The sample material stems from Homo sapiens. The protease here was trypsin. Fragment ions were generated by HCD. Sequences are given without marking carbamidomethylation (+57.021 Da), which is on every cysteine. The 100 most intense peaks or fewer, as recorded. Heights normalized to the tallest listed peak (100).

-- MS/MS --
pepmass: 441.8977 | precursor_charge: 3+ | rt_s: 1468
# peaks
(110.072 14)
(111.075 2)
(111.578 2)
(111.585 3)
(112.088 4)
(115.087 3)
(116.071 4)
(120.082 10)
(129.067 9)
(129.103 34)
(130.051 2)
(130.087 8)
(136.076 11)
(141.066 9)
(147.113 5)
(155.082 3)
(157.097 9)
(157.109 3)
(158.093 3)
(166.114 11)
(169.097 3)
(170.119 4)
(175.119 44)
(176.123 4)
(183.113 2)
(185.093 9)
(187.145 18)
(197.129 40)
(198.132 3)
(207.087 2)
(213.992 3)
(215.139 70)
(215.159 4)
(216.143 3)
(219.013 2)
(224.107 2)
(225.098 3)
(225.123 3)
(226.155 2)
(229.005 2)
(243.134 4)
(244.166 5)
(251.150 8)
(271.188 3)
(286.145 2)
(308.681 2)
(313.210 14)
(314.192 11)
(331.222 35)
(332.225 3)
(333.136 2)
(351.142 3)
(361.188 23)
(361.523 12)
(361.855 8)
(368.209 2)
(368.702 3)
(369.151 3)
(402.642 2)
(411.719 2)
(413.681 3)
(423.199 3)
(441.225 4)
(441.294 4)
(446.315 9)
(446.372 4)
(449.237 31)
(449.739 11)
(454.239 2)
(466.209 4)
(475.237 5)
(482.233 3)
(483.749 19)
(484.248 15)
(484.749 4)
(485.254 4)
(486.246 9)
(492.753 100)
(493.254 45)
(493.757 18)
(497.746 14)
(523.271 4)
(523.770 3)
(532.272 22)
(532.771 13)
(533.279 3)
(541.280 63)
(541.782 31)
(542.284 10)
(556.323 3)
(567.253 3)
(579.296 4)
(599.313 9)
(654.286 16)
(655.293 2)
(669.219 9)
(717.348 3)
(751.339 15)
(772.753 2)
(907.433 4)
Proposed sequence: ELPSGSHIGDRR
Probability: 99%
Modifications: none; Chemical formula: C54H90N20O19; Precursor mass error: +1.6 ppm; Intensity explained: 68%; Bond coverage: 6 of 11; Protein: Zinc finger and SCAN domain-containing protein 29 (ZSCAN29, Q8IWY8); Precursor neutral mass: 1322.671 Da
Identified fragments: 110.072 = immonium H, 111.075 = immonium H iso1, 112.088 = immonium R-NH3, 157.097 = PS-CO internal, 157.109 = y1-H2O, 158.093 = y1-NH3, 166.114 = y2++, 175.119 = y1, 176.123 = y1 iso1, 185.093 = PS internal, 207.087 = SH-H2O internal, 215.139 = a2, 216.143 = a2 iso1, 225.098 = SH internal, 225.123 = b2-H2O, 243.134 = b2, 251.150 = HI internal, 308.681 = y5++, 313.210 = y2-H2O, 314.192 = y2-NH3, 331.222 = y2, 332.225 = y2 iso1, 361.188 = y10+++, 361.523 = y10+++ iso1, 361.855 = y10+++ iso2, 368.209 = y6-H2O++, 369.151 = SGSH internal, 411.719 = y7-H2O++, 423.199 = HIGD internal, 449.237 = y8++, 449.739 = y8++ iso1, 466.209 = PSGSH internal, 483.749 = y9-H2O++, 484.248 = y9-H2O++ iso1, 484.749 = y9-H2O++ iso2, 485.254 = y9-H2O++ iso3, 486.246 = y4-NH3, 492.753 = y9++, 493.254 = y9++ iso1, 493.757 = y9++ iso2, 532.272 = y10-H2O++, 532.771 = y10-H2O++ iso1, 541.280 = y10++, 541.782 = y10++ iso1, 542.284 = y10++ iso2